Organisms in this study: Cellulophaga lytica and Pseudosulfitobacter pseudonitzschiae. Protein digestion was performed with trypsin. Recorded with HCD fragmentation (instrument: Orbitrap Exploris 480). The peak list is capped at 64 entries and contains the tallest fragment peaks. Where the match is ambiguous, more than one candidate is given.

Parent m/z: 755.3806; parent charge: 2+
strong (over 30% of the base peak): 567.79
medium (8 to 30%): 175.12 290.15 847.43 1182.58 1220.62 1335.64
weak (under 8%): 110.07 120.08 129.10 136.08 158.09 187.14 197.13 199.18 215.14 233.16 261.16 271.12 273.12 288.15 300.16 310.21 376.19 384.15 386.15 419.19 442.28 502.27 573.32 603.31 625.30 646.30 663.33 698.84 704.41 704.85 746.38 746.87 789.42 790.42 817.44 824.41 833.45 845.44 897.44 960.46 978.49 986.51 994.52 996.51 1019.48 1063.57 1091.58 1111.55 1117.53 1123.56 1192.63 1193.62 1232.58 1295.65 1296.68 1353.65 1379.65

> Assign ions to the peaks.
F immonium 120.08 | y1-NH3 158.09 | y1 175.12 | a2 233.16 | b2 261.16 | y2-NH3 273.12 | internal MR 288.15 | y2 290.15 | b3 376.19 | y3 419.19 | y8++ 502.27 | y9++ 567.79 | y5 603.31 | y10++ 625.30 | b5-NH3 646.30 | b5 663.33 | y11++ 698.84 | precursor-H2O++ 746.38 | precursor-NH3++ 746.87 | y7 847.43 | b8 978.49 | y8-NH3 986.51 | b9 1091.58 | b10 1220.62 | y10-NH3 1232.58 | b11 1335.64 | y11-NH3 1379.65

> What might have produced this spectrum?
{"IFDMRPFAIEDR": "99%"}